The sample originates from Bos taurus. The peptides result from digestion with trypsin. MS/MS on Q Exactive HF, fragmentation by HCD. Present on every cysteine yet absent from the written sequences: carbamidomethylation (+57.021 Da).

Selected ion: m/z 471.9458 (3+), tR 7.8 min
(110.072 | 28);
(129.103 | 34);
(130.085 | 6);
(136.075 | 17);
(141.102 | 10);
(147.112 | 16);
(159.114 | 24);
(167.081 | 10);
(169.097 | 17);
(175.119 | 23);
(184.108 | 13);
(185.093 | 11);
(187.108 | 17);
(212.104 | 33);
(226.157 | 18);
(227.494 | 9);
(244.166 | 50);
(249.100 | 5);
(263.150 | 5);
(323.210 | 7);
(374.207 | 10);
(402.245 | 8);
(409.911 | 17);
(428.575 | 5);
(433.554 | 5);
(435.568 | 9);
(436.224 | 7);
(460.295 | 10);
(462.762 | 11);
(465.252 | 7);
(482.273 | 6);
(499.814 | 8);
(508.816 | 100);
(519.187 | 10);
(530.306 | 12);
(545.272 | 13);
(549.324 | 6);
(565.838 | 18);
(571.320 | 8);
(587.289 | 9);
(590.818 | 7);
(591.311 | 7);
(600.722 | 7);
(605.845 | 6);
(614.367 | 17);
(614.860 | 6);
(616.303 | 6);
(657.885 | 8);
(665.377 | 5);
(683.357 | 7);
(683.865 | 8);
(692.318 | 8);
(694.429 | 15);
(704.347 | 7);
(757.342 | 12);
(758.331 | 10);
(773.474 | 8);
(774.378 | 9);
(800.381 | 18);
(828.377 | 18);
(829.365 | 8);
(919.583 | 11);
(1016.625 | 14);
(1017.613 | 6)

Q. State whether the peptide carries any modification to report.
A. No, none to report.

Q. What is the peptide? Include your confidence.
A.
#1 VSPNPPKPKPQPK	99%

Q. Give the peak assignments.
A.
| m/z | ion |
|---|---|
| 508.82 | y9++ |
| 244.17 | y2+ |
| 129.10 | y1-H2O+ |
| 159.11 | a2+ |
| 226.16 | y2-H2O+ |
| 565.84 | y10++ |
| 409.91 | y11+++ |
| 169.10 | b2-H2O+ |
| 187.11 | b2+ |
| 614.37 | y11++ |
| 147.11 | y1+ |
| 694.43 | y6+ |
| 1016.63 | y9+ |
| 919.58 | y8+ |
| 460.30 | y8++ |
| 657.89 | y12++ |
| 323.21 | int(PPK) |
| 605.85 | y11-NH3++ |
| 130.09 | y1-NH3+ |